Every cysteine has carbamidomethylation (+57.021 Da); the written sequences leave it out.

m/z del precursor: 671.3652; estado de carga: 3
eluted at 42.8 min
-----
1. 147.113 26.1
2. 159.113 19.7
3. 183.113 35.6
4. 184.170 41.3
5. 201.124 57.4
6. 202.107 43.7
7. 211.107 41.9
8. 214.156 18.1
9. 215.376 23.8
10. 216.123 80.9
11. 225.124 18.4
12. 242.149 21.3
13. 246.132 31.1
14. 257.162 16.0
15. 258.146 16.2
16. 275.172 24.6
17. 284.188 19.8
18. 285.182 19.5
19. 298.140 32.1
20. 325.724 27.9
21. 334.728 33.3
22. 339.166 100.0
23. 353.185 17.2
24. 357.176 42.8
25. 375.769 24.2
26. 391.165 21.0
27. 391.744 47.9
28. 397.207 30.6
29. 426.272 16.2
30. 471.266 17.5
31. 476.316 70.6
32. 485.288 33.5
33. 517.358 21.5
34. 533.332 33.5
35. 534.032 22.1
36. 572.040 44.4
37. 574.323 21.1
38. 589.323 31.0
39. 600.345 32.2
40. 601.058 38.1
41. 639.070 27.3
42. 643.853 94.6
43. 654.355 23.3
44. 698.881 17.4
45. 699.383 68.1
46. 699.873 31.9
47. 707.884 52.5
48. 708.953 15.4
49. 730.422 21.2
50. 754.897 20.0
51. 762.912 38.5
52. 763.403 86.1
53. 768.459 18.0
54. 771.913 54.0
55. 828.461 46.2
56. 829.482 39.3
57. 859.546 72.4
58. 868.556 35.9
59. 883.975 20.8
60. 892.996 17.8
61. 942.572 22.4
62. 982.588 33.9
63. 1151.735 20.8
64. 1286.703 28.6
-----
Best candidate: Q(+0.98)VQLQQSGAELVRPGSSVK, probability 98%
Molecular formula: C85H146N26O30
Bond coverage: 10 of 18
Protein match: B2 18-5 monoclonal anti-human butyrylcholinesterase (BChE) heavy chain variable region (A0A0M3SU23)
Taxon: Mus musculus
Measured neutral mass: 2011.074 Da
Assigned peaks: y1 = 147.113 | y6 = 574.323 | y7 = 730.422 | y8 = 829.482 | y9 = 942.572 | y12^2 = 600.345 | y13 = 1286.703 | y13^2 = 643.853 | y14^2 = 707.884 | y15^2 = 771.913 | y16^2 = 828.461 | b3 = 357.176 | y14-H2O^2 = 698.881 | y14-NH3^2 = 699.383 | y15-H2O^2 = 762.912 | y15-NH3^2 = 763.403 | y17-NH3^2 = 883.975 | b2-H2O = 211.107 | b3-H2O = 339.166 | a2 = 201.124 | int. QL-CO = 214.156 | int. QL = 242.149

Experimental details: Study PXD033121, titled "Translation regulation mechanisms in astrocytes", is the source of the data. Material from Mus musculus was analysed. The proteins were cleaved with trypsin. The instrument was Q Exactive HF, and the fragmentation method was HCD.